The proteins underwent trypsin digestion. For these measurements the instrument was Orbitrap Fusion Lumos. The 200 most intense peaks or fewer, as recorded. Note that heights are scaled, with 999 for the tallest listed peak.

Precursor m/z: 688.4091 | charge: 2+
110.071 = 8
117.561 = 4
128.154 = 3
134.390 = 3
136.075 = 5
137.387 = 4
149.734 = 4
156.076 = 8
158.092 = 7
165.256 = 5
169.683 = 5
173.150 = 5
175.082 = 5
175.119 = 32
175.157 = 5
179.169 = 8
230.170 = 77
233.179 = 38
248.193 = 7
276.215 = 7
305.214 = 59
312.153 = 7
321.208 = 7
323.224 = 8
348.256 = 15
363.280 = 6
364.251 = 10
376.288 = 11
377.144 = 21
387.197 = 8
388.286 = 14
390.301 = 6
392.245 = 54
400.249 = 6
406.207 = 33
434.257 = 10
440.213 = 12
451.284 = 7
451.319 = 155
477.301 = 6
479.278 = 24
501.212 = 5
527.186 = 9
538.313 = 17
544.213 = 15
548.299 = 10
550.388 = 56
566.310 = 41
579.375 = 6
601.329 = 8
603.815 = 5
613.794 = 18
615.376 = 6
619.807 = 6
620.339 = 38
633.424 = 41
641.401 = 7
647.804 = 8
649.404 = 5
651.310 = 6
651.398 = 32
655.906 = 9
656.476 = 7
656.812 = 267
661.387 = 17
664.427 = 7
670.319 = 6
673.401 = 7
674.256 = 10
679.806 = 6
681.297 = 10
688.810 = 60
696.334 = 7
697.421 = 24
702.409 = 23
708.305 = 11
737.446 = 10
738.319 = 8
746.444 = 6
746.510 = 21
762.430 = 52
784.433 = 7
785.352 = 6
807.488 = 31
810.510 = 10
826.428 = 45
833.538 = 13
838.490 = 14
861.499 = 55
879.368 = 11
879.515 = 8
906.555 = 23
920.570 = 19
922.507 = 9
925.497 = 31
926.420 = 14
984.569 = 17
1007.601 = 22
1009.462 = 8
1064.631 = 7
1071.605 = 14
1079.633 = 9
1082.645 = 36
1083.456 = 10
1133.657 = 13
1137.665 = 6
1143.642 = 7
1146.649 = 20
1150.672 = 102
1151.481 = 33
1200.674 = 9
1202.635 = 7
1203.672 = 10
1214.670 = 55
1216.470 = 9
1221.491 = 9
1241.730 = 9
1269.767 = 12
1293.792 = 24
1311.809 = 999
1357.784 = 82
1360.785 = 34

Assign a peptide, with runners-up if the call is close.
(tmtpro)-SSSLM(ox)VK(tmtpro)
ID confidence: almost certain

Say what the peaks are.
305.214 [intact tag]; 364.251 [a1]; 392.245 [b1]; 451.284 [a2]; 451.319 [y1]; 479.278 [b2]; 538.313 [a3]; 548.299 [b3-H2O]; 550.388 [y2]; 566.310 [b3]; 633.424 [y3-CH4SO]; 661.387 [b4-H2O]; 697.421 [y3]; 746.510 [y4-CH4SO]; 762.430 [b5-CH4SO]; 810.510 [y4]; 826.428 [b5]; 833.538 [y5-CH4SO]; 861.499 [b6-CH4SO]; 920.570 [y6-CH4SO]; 925.497 [b6]; 984.569 [y6]

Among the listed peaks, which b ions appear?
b1, b2, b3, b5 and b6.

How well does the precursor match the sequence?
The error is -0.1 ppm relative to the theoretical m/z of 688.4092.